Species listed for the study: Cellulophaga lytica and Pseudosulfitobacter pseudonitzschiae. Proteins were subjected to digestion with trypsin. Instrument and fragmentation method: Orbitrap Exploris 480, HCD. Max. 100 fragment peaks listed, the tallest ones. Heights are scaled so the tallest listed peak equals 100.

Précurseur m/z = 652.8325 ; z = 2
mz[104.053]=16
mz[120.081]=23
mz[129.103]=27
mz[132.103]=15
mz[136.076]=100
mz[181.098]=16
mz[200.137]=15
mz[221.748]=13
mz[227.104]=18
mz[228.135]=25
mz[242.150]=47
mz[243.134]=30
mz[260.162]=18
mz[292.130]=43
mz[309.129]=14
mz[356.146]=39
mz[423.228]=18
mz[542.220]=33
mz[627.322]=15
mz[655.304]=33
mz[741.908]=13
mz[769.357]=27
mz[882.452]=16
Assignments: y1 +L 132.103; y2 +Q 260.162; y3 +Y 423.228; b2 +LN 228.135; b6 769.357; b7 +I 882.452; y2-H2O 242.150; y2-NH3 243.134; a2 200.137; int. PE 227.104; int. YQ 292.130; int. PEE 356.146; Y immonium 136.076
Likeliest peptide: LNPEEWIYQL
ID confidence: confident, 99%
Modifications: none
Backbone bonds with an ion: 5 of 9
Precursor neutral mass: 1303.650 Da